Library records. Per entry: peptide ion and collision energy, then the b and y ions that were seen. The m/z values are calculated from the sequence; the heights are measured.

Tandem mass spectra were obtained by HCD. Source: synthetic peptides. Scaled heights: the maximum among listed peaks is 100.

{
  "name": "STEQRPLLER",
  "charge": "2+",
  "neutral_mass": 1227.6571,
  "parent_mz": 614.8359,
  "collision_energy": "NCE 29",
  "peaks": [[175.119, 59, "y1"], [189.087, 7, "b2"], [304.162, 7, "y2"], [446.188, 6, "b4"], [456.275, 100, "y7^2"], [527.780, 6, "b9^2"], [571.320, 5, "y9^2"], [602.289, 21, "b5"], [627.382, 51, "y5"], [925.510, 10, "b8"], [1054.553, 48, "b9"]]
}

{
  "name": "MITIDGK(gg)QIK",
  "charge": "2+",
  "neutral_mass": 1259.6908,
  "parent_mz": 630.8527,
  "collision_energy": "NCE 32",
  "peaks": [[147.113, 10, "y1"], [245.132, 31, "b2"], [260.197, 4, "y2"], [346.180, 15, "b3"], [388.255, 6, "y3"], [458.267, 4, "y7^2"], [508.790, 4, "y8^2"], [574.291, 1, "b5"], [630.393, 16, "y4"], [687.415, 31, "y5"], [802.442, 75, "y6"], [915.526, 38, "y7"], [1001.508, 2, "b8"], [1016.573, 100, "y8"], [1129.658, 8, "y9"]]
}

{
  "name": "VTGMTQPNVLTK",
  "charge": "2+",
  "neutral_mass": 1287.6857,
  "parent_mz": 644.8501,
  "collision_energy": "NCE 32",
  "peaks": [[147.113, 7, "y1"], [201.123, 20, "b2"], [248.160, 11, "y2"], [258.145, 15, "b3"], [361.245, 15, "y3"], [460.313, 4, "y4"], [490.233, 1, "b5"], [574.356, 2, "y5"], [618.292, 1, "b6"], [671.409, 100, "y6"], [799.467, 7, "y7"], [900.515, 40, "y8"], [1031.555, 6, "y9"], [1088.577, 39, "y10"], [1189.625, 8, "y11"]]
}

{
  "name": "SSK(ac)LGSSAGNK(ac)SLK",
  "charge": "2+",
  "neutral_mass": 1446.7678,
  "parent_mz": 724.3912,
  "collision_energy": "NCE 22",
  "peaks": [[147.113, 6, "y1"], [260.197, 3, "y2"], [345.177, 50, "b3"], [347.229, 10, "y3"], [458.261, 40, "b4"], [515.282, 11, "b5"], [517.334, 4, "y4"], [552.306, 1, "y11^2"], [602.314, 7, "b6"], [631.377, 5, "y5"], [637.359, 36, "y12^2"], [680.875, 3, "y13^2"], [688.399, 27, "y6"], [759.436, 20, "y7"], [760.384, 6, "b8"], [817.405, 1, "b9"], [846.468, 24, "y8"], [931.448, 1, "b10"], [933.500, 21, "y9"], [990.521, 100, "y10"], [1101.553, 5, "b11"], [1103.605, 44, "y11"], [1188.585, 2, "b12"], [1273.711, 1, "y12"], [1301.670, 3, "b13"]]
}

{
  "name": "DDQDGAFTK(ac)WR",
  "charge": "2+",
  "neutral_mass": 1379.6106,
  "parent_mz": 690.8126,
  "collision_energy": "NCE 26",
  "peaks": [[175.119, 14, "y1"], [231.061, 17, "b2"], [359.120, 19, "b3"], [361.198, 31, "y2"], [390.214, 2, "y5^2"], [474.147, 13, "b4"], [531.168, 5, "b5"], [531.304, 26, "y3"], [575.786, 9, "y9^2"], [602.205, 14, "b6"], [632.352, 64, "y4"], [749.274, 4, "b7"], [779.420, 100, "y5"], [850.457, 23, "y6"], [907.478, 69, "y7"], [1020.427, 2, "b9"], [1022.505, 62, "y8"], [1150.564, 3, "y9"]]
}